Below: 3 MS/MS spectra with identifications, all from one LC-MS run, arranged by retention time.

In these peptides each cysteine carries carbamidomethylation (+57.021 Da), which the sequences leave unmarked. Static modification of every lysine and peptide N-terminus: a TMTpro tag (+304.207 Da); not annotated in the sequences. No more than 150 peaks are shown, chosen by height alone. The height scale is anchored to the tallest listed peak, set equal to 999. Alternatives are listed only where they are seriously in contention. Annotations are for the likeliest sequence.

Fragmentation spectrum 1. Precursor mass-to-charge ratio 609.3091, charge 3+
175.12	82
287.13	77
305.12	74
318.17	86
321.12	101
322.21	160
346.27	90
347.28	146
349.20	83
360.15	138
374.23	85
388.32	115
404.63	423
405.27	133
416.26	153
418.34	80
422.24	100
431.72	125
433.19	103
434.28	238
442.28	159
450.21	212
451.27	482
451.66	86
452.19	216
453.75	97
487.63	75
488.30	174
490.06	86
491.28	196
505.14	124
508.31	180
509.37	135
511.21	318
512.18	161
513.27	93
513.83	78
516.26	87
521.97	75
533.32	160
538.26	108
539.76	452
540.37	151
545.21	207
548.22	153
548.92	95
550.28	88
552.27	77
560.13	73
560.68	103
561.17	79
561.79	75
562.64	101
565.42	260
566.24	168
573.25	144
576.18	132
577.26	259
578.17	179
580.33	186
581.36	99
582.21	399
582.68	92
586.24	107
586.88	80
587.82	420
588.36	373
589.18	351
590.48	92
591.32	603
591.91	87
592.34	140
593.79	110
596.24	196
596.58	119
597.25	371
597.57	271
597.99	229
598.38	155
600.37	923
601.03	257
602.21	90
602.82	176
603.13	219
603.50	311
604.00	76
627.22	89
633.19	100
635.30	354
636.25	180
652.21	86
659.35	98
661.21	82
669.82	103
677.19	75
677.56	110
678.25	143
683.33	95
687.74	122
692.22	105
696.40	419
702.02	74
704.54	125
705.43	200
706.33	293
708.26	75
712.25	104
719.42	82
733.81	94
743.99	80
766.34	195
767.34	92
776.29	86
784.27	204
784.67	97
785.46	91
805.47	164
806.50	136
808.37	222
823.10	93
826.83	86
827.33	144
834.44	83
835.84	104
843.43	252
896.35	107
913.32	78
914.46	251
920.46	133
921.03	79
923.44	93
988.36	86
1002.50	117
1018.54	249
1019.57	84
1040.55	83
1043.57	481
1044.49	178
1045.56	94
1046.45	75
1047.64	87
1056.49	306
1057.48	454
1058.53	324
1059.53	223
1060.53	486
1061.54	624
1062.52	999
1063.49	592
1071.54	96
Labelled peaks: 175.12 -> y1+, 360.15 -> y3+, 442.28 -> b1+, 488.30 -> y4+, 511.21 -> b6++, 539.76 -> b7++, 596.58 -> b8++, 603.50 -> precursor-H2O+++, 635.30 -> y5+, 636.25 -> y5+ isotope, 669.82 -> b9++, 805.47 -> y7+, 920.46 -> y8+
Call: HFSTEDGIFQGQR - confident
Elemental formula: C74[13C]7H121N21[15N]2O25; Calculated monoisotopic mass: 1824.9080 Da; Matched intensity: 10%; Protein match: WD repeat-containing protein 74 (WDR74, Q6RFH5); Protein positions: 69-81; Species: Homo sapiens; Order not fixed by the main ion series: F2-E5, G11-Q12

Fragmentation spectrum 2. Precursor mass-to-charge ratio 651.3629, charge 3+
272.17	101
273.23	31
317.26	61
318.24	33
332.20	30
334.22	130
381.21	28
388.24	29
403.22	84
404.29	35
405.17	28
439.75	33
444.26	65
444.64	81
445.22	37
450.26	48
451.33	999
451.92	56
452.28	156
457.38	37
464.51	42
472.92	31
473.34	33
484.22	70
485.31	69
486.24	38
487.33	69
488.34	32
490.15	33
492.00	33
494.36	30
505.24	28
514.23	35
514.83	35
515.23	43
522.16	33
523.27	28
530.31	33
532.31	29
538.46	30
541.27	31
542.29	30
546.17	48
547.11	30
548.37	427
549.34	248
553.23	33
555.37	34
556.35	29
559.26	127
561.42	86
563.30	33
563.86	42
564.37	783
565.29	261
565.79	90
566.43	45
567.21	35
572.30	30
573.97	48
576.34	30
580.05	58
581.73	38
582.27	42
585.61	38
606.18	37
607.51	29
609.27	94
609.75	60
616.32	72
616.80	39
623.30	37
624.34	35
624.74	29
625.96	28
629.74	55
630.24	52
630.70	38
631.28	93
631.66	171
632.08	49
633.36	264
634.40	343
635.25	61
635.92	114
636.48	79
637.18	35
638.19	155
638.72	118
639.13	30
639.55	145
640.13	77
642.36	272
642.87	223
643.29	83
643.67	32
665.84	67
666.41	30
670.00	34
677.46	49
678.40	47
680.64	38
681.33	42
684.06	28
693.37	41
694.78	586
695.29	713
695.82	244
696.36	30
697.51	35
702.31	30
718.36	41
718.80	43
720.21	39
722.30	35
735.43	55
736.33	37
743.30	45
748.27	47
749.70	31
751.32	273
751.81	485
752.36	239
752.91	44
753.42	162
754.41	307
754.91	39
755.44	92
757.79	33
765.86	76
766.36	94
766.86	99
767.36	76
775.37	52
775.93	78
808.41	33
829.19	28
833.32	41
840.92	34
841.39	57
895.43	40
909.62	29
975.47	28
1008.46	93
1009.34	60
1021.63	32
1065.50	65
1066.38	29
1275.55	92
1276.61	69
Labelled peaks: 403.22 -> b4++, 451.33 -> y1+, 548.37 -> a2+, 559.26 -> b2-NH3+, 564.37 -> y2+, 565.29 -> y2+ isotope, 565.79 -> y8-H2O++, 576.34 -> b2+, 639.55 -> y9++, 693.37 -> y3+, 695.29 -> b10++, 751.81 -> b11++, 1008.46 -> b6+, 1009.34 -> b6+ isotope, 1065.50 -> b7+, 1066.38 -> b7+ isotope
Call: RDVEGM[Oxidation]GPPEIK - confident
Elemental formula: C72[13C]14H144N18[15N]4O26S; Calculated monoisotopic mass: 1951.0694 Da; Matched intensity: 32%; Protein match: Ryanodine receptor 1 (RYR1, P21817); Protein positions: 328-339; Species: Homo sapiens; Order not fixed by the main ion series: R1-D2, G5-M6

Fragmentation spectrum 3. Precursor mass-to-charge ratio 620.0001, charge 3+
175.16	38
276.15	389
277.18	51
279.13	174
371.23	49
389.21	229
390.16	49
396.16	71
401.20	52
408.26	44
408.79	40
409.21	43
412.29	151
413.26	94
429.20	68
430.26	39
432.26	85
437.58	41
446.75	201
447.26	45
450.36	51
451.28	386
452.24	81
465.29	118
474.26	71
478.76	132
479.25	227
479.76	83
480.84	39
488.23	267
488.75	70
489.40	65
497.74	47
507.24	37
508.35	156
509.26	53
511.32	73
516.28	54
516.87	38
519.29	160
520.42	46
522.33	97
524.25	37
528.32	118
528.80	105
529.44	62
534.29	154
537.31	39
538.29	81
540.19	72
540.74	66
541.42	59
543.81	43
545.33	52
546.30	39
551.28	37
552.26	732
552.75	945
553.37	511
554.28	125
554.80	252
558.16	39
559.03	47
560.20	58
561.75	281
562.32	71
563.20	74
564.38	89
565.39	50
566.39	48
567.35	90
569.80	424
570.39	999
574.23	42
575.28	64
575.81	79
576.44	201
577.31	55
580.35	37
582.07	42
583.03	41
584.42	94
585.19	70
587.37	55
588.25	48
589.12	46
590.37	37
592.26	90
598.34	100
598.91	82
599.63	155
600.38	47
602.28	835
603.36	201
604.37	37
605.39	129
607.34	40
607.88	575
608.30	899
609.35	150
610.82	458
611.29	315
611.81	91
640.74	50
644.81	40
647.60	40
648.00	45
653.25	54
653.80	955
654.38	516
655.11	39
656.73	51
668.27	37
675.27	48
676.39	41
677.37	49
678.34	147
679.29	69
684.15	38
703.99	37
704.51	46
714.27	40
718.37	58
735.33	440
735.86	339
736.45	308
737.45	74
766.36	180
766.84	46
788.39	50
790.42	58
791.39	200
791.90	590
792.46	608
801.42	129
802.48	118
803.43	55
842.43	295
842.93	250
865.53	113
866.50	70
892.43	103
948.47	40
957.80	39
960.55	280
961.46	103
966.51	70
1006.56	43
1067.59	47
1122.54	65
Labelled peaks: 175.16 -> y1+, 276.15 -> y2+, 389.21 -> y3+, 390.16 -> y3+ isotope, 488.23 -> b2-H2O+ or b7-H2O++, 534.29 -> y9++ or y4-H2O+, 552.26 -> y4+, 561.75 -> b8++, 605.39 -> y5-H2O+, 653.80 -> b10++, 678.34 -> b4+, 679.29 -> b4+ isotope, 735.33 -> b11++, 791.39 -> b5+, 791.90 -> b12++, 842.43 -> b13++, 865.53 -> y7+, 866.50 -> y7+ isotope, 892.43 -> b6+, 966.51 -> y8+, 1067.59 -> y9+, 1122.54 -> b8+
Call: NSGDITTELAYLTR - fairly confident
Elemental formula: C74[13C]7H133N19[15N]2O28; Calculated monoisotopic mass: 1856.9804 Da; Matched intensity: 24%; Protein match: Leukocyte receptor cluster member 8 (LENG8, Q96PV6); Protein positions: 675-688; Species: Homo sapiens; Order not fixed by the main ion series: N1-D4, L9-A10

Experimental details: Origin (species): Homo sapiens. Experimental condition: strain: Ramos; material: cells; extract: streptavidin enrichment of probe-labelled proteins (protein-directed ABPP); method: TMT multiplex, MS3, Orbitrap; multiplexed conditions: DMSO or competitors FWG-1A, FWG-1B, FWG-2A, FWG-2B (50 µM, 3 h) followed by alkyne probes FWG-3A, FWG-3B, FWG-4A, FWG-4B (10 µM, 1 h); fraction: 06. Digestion protease: trypsin. MS2 fragmentation method: CID. Fragment masses are of low resolution, good to about 0.5 m/z.